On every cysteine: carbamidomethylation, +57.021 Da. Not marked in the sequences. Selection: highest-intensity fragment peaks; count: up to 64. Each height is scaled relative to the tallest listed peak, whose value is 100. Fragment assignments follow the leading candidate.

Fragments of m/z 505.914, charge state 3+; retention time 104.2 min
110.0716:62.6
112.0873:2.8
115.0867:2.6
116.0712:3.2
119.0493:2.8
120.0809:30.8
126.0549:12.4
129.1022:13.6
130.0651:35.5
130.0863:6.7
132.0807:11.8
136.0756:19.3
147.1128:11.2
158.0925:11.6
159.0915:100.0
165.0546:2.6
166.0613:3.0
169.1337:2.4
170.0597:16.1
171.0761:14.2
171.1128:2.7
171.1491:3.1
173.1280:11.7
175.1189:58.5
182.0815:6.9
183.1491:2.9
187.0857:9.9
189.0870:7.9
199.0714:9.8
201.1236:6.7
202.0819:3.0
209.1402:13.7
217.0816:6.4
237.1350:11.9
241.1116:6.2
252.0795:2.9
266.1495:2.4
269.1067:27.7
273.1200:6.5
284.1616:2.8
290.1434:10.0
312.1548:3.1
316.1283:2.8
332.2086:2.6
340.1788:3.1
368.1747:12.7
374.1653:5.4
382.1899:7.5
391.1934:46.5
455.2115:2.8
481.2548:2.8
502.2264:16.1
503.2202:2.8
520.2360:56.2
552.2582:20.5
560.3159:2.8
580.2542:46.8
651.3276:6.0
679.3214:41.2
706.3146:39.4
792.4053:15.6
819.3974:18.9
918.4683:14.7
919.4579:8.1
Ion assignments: 175.1189 [y(1)+], 290.1434 [y(2)+], 391.1934 [y(3)+], 520.2360 [y(4)+], 706.3146 [y(5)+], 819.3974 [y(6)+], 918.4683 [y(7)+], 217.0816 [b(2)+], 158.0925 [y(1)-NH3+], 273.1200 [y(2)-NH3+], 374.1653 [y(3)-NH3+], 502.2264 [y(4)-H2O+], 199.0714 [b(2)-H2O+], 312.1548 [b(3)-H2O+], 580.2542 [b(5)-H2O+], 679.3214 [b(6)-H2O+], 792.4053 [b(7)-H2O+], 189.0870 [a(2)+], 173.1280 [int(SI-CO)], 201.1236 [int(SI)], 209.1402 [int(HV-CO)], 237.1350 [int(HV)], 241.1116 [int(MH-CO)], 269.1067 [int(MH)], 316.1283 [int(WE)], 368.1747 [int(MHV)], 382.1899 [int(IMH)], 110.0716 [Imm-H], 112.0873 [Imm-R-NH3], 159.0915 [Imm-W]
Putative peptide: ESIMHVLWETDR
Posterior probability: 99%
Also possible: n/a
Mods: none
Chemical formula: C66H102N18O21S
Share of listed intensity explained: 71%
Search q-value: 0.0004
Residues the ladder does not order: E1-S2, I3-H5

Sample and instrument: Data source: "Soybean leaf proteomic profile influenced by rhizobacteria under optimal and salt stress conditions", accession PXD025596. In terms of species, the sample is from Glycine max. Sample conditions: material: leaf; setting: growth chamber, vermiculite; time: 28 days after planting. Enzyme used for proteolysis: trypsin. Measurements were performed with Q Exactive HF as the instrument.